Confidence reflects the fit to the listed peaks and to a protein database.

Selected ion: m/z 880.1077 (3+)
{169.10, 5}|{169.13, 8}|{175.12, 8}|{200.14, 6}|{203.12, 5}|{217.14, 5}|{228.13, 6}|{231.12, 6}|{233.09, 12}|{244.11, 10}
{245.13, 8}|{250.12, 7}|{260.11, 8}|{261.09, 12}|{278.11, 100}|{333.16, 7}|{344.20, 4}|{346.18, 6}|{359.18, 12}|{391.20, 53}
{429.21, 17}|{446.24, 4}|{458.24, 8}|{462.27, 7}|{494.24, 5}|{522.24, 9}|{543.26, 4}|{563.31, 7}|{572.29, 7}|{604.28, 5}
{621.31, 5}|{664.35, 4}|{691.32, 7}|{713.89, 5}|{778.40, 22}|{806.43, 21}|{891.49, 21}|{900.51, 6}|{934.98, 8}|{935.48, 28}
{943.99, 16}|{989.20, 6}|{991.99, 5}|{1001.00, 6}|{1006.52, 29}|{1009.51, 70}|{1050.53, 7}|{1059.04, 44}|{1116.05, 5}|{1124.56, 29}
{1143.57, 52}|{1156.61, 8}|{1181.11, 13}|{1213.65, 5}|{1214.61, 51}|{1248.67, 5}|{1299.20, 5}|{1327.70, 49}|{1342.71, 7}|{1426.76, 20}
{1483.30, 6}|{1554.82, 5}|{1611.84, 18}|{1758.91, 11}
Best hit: YNLMVMQFGQVLAHDISQTSSIR
Reliability: 99%
Lower-ranked matches: -
Modified residues: none
Elemental formula: C115H184N32O35S2
Monoisotopic mass: 2637.3043 Da
Explained intensity: 87%
Bonds covered: 18 of 22
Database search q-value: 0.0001
Measured neutral mass: 2637.301 Da
Order taken from the database: Y1-N2, S17-Q18, S20-I22
Annotation: 278.11 [b2]; 1009.51 [y18(2+)]; 391.20 [b3]; 1143.57 [y10]; 1214.61 [y11]; 1327.70 [y12]; 1059.04 [y19(2+)]; 1124.56 [y20(2+)]; 1006.52 [y9]; 935.48 [y17-NH3(2+)]; 778.40 [y7]; 806.43 [y15(2+)]; 891.49 [y8]; 1426.76 [y13]; 1611.84 [y15]; 943.99 [y17(2+)]; 1181.11 [y21(2+)]; 359.18 [NLM internal]; 261.09 [b2-NH3]; 1758.91 [y16]; 522.24 [b4]; 934.98 [y17-H2O(2+)]; 175.12 [y1]; 245.13 [LM internal]; 260.11 [MQ internal]; 458.24 [NLMV internal]; 563.31 [y5]; 250.12 [a2]; 1050.53 [y19-NH3(2+)]; 572.29 [y10(2+)]; 333.16 [QFG internal]; 462.27 [y4]; 228.13 [NL internal]; 1001.00 [y18-NH3(2+)]; 200.14 [NL-CO internal]; 231.12 [MV internal]; 217.14 [LM-CO internal]; 621.31 [b5]; 203.12 [MV-CO internal]; 494.24 [a4]; 713.89 [y13(2+)]; 1554.82 [y14]; 1116.05 [y20-NH3(2+)]; 604.28 [b5-NH3]; 664.35 [y12(2+)]; 344.20 [LMV internal]

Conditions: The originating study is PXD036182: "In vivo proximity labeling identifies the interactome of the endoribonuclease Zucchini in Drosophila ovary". Organism(s): Drosophila melanogaster. Recorded for this sample: material: ovary; genotype: transgenic Zucchini-TurboID; treatment: bait: Zucchini-TurboID; extract: streptavidin-enriched biotinylated peptides. The digesting enzyme was trypsin. For these measurements the instrument was Orbitrap Eclipse and fragmentation was done by HCD.